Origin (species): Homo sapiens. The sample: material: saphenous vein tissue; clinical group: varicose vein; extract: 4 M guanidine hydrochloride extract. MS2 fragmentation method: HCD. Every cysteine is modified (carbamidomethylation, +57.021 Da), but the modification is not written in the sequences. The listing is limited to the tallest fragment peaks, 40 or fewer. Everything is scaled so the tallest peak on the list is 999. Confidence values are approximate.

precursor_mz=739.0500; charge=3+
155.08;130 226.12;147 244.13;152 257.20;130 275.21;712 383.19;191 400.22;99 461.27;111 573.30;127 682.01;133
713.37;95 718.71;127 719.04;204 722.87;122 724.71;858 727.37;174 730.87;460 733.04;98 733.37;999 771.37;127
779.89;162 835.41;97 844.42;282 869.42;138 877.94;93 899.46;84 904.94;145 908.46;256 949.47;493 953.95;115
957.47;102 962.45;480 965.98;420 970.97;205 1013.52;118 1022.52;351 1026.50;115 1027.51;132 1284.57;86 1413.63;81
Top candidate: (+43.01)-KLDKENALDRAEQAEADKK
Confidence: toss-up
Competing matches: (+43.01)-KLDKENAIDRAEQAEADKK, toss-up
Ion assignments for the leading candidate:
244.13	int DK
257.20	a2
275.21	y2
383.19	b3-NH3
400.22	b3
461.27	y4
573.30	y10++
682.01	y18+++
722.87	y13++
733.04	precursor-H2O+++
733.37	precursor-NH3+++
779.89	y14++
835.41	y15-H2O++
844.42	y15++
869.42	b15-NH3++
877.94	b15++
899.46	y16-H2O++
904.94	b16-NH3++
908.46	y16++
957.47	y17-NH3++
962.45	b17-NH3++
965.98	y17++
970.97	b17++
1013.52	y18-H2O++
1022.52	y18++
1026.50	b18-NH3++